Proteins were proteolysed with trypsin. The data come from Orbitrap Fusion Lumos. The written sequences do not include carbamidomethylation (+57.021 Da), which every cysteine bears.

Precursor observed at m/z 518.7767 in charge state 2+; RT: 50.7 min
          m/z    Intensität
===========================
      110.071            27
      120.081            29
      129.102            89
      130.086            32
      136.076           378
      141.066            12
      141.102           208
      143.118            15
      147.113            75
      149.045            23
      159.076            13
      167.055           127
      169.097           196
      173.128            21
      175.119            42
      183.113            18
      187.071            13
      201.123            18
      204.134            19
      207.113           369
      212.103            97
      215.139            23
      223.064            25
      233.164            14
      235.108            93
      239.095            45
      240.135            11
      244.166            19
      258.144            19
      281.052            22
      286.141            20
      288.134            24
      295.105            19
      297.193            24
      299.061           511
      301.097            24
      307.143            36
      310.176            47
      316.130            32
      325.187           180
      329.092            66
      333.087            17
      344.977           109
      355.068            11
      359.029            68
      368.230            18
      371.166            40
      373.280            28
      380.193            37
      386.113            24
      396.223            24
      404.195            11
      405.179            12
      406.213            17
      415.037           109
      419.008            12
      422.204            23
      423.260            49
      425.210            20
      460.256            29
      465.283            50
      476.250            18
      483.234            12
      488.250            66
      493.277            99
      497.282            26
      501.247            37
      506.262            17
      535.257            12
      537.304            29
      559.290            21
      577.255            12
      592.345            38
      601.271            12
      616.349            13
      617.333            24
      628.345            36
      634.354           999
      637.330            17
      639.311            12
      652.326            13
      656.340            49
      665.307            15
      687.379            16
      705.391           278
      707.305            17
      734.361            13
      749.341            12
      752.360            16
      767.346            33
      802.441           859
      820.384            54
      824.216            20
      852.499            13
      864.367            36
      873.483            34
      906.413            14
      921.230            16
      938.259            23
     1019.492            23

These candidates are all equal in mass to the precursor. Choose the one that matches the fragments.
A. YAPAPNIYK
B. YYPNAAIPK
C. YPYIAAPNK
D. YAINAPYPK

YAPAPNIYK, listed as A.

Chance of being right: 99%
Assigned peaks:
m/z 129.102: y_1-H2O+
m/z 130.086: y_1-NH3+
m/z 136.076: imm. Y
m/z 141.102: internal AP-CO
m/z 147.113: y_1+
m/z 169.097: internal AP
m/z 207.113: a_2+
m/z 212.103: internal PN
m/z 235.108: b_2+
m/z 240.135: internal APA
m/z 310.176: y_2+
m/z 325.187: internal PNI
m/z 380.193: internal PAPN
m/z 396.223: internal APNI
m/z 423.260: y_3+
m/z 488.250: internal PNIY
m/z 493.277: internal PAPNI
m/z 537.304: y_4+
m/z 617.333: y_5-NH3+
m/z 634.354: y_5+
m/z 656.340: internal PAPNIY
m/z 705.391: y_6+
m/z 802.441: y_7+
m/z 873.483: y_8+